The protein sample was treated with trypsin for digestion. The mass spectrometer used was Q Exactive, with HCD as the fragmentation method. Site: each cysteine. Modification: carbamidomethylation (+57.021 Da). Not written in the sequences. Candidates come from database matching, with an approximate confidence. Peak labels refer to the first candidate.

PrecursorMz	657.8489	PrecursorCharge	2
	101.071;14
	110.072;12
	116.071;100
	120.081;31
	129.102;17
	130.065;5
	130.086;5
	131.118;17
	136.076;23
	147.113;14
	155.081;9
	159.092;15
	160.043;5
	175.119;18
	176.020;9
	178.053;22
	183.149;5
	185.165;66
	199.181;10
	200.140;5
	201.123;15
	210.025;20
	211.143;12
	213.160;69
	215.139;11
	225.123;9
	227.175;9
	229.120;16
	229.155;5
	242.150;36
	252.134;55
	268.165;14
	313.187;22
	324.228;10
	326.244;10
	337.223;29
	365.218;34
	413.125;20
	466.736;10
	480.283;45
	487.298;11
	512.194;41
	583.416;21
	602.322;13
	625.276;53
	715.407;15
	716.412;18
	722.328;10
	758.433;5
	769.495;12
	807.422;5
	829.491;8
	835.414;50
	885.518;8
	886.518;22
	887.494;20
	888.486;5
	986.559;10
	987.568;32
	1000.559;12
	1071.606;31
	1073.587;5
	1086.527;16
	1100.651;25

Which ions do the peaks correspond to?
immonium H: 110.072
y1: 116.071
y2-H2O: 211.143
y2: 229.155
int. PPG: 252.134
y3-H2O: 268.165
int. LPL: 324.228
y4-H2O: 365.218
b3: 413.125
b8(2+): 466.736
y5: 480.283
b4: 512.194
b5: 625.276
b6: 722.328
a7: 807.422
b7: 835.414

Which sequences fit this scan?
#1 DCHVLPLPPGLP - 99%